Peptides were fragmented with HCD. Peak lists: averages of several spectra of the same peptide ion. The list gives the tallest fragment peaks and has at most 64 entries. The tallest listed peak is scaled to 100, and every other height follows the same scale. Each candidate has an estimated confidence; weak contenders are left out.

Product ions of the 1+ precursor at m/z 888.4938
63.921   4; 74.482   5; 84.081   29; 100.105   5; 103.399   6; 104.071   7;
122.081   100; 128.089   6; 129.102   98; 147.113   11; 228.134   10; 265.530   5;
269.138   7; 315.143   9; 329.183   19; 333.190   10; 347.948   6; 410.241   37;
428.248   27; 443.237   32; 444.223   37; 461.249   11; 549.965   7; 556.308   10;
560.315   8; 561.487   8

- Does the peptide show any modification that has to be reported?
  No modifications to list.

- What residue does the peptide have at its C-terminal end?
  That is lysine (K).

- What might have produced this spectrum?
  EAKVQWK (99%)

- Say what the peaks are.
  {"147.113": "y(1)", "333.190": "y(2)", "461.249": "y(3)", "560.315": "y(4)", "329.183": "b(3)", "428.248": "b(4)", "556.308": "b(5)", "129.102": "y(1)-H2O", "443.237": "y(3)-H2O", "410.241": "b(4)-H2O", "84.081": "imm K-NH3"}

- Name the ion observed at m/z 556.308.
  Ion: b(5). m/z: 556.308. Corresponds to the first 5 residues (EAKVQ), charge 1+.

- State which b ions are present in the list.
  b3, b4 and b5.